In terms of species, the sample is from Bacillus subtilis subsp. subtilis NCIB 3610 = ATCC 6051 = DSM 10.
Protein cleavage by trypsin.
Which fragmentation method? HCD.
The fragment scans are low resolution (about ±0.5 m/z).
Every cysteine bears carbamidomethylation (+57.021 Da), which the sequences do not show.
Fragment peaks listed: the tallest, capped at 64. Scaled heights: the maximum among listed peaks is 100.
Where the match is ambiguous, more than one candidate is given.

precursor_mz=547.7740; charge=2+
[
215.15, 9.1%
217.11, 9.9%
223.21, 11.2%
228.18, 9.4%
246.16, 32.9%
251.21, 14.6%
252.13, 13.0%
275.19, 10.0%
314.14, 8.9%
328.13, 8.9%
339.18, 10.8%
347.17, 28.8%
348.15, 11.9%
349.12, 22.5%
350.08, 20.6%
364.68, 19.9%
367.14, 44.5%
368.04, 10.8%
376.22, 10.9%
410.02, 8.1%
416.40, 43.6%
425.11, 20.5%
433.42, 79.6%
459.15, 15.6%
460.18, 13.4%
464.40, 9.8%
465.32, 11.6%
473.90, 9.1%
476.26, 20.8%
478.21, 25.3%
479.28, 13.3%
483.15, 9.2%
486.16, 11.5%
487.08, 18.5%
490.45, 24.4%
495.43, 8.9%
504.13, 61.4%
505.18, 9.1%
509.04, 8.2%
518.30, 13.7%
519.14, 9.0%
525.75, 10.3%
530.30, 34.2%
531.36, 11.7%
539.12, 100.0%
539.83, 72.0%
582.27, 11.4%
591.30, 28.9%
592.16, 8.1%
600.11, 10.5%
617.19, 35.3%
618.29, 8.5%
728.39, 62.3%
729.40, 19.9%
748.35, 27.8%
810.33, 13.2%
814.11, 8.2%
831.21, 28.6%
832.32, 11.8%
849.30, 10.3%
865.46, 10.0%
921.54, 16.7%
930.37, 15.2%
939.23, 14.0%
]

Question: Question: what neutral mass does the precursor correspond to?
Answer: First m/z − 1.00728, then × 2: 1093.533 Da.

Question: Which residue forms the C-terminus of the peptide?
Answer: The residue is lysine (K).

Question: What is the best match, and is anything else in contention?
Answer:
- DNHHIMTVK - 99%

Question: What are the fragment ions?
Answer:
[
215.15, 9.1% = ?
217.11, 9.9% = ?
223.21, 11.2% = ?
228.18, 9.4% = ?
246.16, 32.9% = y2
251.21, 14.6% = ?
252.13, 13.0% = ?
275.19, 10.0% = ?
314.14, 8.9% = ?
328.13, 8.9% = ?
339.18, 10.8% = a3
347.17, 28.8% = y3
348.15, 11.9% = ?
349.12, 22.5% = b3-H2O
350.08, 20.6% = ?
364.68, 19.9% = y6^2
367.14, 44.5% = b3
368.04, 10.8% = b3 iso1
376.22, 10.9% = ?
410.02, 8.1% = ?
416.40, 43.6% = ?
425.11, 20.5% = ?
433.42, 79.6% = y7^2
459.15, 15.6% = ?
460.18, 13.4% = ?
464.40, 9.8% = ?
465.32, 11.6% = ?
473.90, 9.1% = ?
476.26, 20.8% = ?
478.21, 25.3% = y4
479.28, 13.3% = ?
483.15, 9.2% = ?
486.16, 11.5% = b4-H2O
487.08, 18.5% = b4-NH3
490.45, 24.4% = y8^2
495.43, 8.9% = ?
504.13, 61.4% = b4
505.18, 9.1% = b4 iso1
509.04, 8.2% = ?
518.30, 13.7% = ?
519.14, 9.0% = ?
525.75, 10.3% = ?
530.30, 34.2% = ?
531.36, 11.7% = ?
539.12, 100.0% = p-H2O^2
539.83, 72.0% = ?
582.27, 11.4% = ?
591.30, 28.9% = y5
592.16, 8.1% = y5 iso1
600.11, 10.5% = ?
617.19, 35.3% = b5
618.29, 8.5% = b5 iso1
728.39, 62.3% = y6
729.40, 19.9% = y6 iso1
748.35, 27.8% = b6
810.33, 13.2% = ?
814.11, 8.2% = ?
831.21, 28.6% = ?
832.32, 11.8% = ?
849.30, 10.3% = b7
865.46, 10.0% = y7
921.54, 16.7% = ?
930.37, 15.2% = b8-H2O
939.23, 14.0% = ?
]

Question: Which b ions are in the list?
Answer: b3, b4, b5, b6 and b7.

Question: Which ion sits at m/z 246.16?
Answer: The peak at m/z 246.16 is assigned to y2, which represents the last 2 residues (VK), charge 1+.